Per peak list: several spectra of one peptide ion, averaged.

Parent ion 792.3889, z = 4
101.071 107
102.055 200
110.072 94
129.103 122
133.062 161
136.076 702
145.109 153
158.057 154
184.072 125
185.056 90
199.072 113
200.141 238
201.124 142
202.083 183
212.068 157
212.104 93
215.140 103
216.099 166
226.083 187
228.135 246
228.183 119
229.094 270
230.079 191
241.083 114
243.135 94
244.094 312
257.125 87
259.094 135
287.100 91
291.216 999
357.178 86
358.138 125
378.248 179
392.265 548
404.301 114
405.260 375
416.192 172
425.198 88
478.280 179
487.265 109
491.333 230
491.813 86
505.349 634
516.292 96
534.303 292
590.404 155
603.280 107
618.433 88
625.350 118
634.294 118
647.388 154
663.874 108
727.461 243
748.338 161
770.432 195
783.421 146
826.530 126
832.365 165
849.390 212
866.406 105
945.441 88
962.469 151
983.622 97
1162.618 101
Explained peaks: {"102.055": "immonium E", "145.109": "intact tag", "291.216": "y1", "357.178": "internal INE", "358.138": "internal NEN", "392.265": "y2", "416.192": "b3-NH3", "505.349": "y3", "618.433": "y4", "634.294": "b5", "748.338": "b6", "832.365": "b7-NH3", "849.390": "b7", "945.441": "b8-NH3", "962.469": "b8", "1162.618": "y9"}
Sequences that fit:
#1 [+144.1021]-SSNSNNTINENIEESNINDSNNIITK[+144.1021] 90%
Modified residues: an iTRAQ 4-plex tag on the N-terminus and an iTRAQ 4-plex tag on K26
Molecular formula: C122[13C]6H212N38[15N]2O53
Theoretical neutral mass: 3165.5265 Da
Order taken from the database: S1-N5, N9-I17, N18-N22

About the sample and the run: Sample species: Plasmodium falciparum. The method of fragmentation was HCD.